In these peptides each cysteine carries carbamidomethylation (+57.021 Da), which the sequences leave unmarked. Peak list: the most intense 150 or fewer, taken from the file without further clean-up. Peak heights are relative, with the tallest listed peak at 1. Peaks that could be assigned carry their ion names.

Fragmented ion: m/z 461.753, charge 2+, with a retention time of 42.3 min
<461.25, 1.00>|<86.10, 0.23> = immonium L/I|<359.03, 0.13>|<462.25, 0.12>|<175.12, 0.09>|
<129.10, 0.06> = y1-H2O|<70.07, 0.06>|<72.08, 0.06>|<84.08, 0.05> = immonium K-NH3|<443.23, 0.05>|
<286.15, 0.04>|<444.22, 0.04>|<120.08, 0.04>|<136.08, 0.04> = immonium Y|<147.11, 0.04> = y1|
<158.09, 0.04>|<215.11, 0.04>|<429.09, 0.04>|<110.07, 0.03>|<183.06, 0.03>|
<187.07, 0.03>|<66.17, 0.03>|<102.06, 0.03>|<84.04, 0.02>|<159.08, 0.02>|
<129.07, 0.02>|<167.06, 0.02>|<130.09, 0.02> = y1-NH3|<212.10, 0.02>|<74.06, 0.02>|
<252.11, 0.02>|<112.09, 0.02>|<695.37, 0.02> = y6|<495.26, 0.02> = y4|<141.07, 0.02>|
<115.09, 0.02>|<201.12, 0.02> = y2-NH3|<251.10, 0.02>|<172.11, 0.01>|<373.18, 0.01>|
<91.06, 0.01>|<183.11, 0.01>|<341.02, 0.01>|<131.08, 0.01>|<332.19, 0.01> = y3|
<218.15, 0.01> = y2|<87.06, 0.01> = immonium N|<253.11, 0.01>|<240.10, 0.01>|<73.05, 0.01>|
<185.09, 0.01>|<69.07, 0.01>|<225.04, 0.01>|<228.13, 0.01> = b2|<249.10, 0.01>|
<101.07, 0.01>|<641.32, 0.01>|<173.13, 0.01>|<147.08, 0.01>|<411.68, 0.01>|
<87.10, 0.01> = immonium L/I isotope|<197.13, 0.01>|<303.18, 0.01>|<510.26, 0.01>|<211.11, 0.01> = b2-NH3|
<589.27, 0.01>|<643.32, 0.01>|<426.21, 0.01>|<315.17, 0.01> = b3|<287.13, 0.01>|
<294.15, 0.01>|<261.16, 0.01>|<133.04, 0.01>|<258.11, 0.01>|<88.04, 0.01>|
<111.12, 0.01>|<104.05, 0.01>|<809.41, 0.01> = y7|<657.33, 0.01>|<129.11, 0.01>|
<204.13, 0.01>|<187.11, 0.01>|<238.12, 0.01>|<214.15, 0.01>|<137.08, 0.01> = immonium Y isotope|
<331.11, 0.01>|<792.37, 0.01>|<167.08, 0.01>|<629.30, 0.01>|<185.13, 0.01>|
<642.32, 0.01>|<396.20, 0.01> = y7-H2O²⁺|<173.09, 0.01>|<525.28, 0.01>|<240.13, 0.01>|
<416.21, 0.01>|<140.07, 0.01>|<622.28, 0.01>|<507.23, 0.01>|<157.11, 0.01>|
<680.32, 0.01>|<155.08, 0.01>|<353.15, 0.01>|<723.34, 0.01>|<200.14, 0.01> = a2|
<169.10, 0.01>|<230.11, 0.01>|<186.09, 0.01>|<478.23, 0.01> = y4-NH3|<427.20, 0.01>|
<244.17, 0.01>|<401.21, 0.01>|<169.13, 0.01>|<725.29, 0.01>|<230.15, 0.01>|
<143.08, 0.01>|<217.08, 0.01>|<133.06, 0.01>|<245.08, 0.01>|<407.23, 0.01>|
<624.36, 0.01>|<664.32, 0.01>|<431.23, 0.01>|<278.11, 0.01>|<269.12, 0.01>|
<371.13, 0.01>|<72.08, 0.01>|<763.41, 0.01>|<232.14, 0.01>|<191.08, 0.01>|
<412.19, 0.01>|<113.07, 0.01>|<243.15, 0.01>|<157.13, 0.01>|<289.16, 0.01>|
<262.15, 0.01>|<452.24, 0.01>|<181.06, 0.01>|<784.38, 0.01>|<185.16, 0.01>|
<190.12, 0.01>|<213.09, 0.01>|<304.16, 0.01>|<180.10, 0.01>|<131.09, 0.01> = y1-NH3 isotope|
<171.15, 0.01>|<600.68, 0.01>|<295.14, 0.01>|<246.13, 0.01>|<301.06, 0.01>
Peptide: INSIYNAK, 0.99
Chemical formula: C41H67N11O13
Theoretical neutral mass: 921.4920 Da
Bonds covered: 7 of 7
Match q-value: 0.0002
From protein: DENN domain-containing protein 2B (Dennd2b, Q924W7)
Location: 617-624
Taxon: Mus musculus
Order taken from the database: none

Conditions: The sample originates from Mus musculus. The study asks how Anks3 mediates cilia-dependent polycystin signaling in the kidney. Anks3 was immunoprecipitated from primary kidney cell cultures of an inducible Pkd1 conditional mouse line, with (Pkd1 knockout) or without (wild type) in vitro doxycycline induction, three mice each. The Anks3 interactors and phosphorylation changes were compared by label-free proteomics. Sample conditions: strain: Pkd1 flox/flox; Pax8rtTA; TetOCre; material: primary kidney cell culture; extract: anti-Anks3 immunoprecipitate, 75 kDa gel band. Peptides were generated by digestion with trypsin. The instrument was Q Exactive Plus.